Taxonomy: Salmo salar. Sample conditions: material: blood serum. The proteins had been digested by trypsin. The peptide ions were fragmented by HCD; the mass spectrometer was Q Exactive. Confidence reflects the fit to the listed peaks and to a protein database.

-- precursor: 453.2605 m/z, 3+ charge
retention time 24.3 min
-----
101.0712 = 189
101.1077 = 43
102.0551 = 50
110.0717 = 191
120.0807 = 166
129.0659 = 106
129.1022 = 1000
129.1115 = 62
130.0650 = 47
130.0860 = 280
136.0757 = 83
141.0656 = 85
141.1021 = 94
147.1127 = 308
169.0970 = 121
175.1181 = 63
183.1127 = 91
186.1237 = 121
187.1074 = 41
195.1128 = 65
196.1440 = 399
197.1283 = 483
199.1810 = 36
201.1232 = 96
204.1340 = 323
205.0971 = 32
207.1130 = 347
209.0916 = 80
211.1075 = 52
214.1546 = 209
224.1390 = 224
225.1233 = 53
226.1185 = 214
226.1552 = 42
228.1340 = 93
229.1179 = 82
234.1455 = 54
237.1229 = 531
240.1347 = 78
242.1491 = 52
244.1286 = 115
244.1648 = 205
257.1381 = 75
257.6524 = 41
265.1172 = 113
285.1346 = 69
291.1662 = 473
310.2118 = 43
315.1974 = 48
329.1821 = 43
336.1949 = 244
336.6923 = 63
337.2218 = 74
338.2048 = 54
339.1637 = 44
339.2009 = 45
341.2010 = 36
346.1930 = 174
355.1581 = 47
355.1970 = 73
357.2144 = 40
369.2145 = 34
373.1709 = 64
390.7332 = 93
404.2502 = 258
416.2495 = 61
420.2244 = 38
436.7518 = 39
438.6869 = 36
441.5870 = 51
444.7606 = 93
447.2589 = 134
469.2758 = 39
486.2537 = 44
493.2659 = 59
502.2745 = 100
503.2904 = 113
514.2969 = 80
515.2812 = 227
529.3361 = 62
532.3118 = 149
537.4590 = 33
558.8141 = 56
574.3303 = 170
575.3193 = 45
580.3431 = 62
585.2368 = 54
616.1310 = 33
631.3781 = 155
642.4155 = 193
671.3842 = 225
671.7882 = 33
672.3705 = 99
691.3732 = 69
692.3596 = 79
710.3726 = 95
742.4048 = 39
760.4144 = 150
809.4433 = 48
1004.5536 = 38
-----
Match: QLLDKEVQLSGK [0.99]
PTMs: none
Elemental formula: C59H104N16O20
Calculated mass: 1356.7613 Da
Explained intensity: 45%
From protein: Inter-alpha-trypsin inhibitor heavy chain H3 isoform X1 (LOC106565161, A0A1S3L906)
Protein positions: 539-550
Stretches of unproven order: Q1-L2
Ions assigned:
147.11 y1
204.13 y2
291.17 y3
404.25 y4
532.31 y5
631.38 y6
760.41 y7
444.76 y8++
502.27 y9++
558.81 y10++
242.15 b2
129.10 y1-H2O
130.09 y1-NH3
186.12 y2-H2O
187.11 y2-NH3
514.30 y5-H2O
515.28 y5-NH3
257.65 y5-H2O++
742.40 y7-H2O
493.27 y9-H2O++
224.14 b2-H2O
225.12 b2-NH3
337.22 b3-H2O
338.20 b3-NH3
580.34 b5-H2O
710.37 b6-NH3
355.20 b6-H2O++
809.44 b7-NH3
101.07 a1
214.15 a2
447.26 parent-H2O+++
329.18 int. QLS
355.16 int. DKE-H2O
357.21 int. LDK
373.17 int. DKE
486.25 int. LDKE
101.11 imm(K)
102.06 imm(E)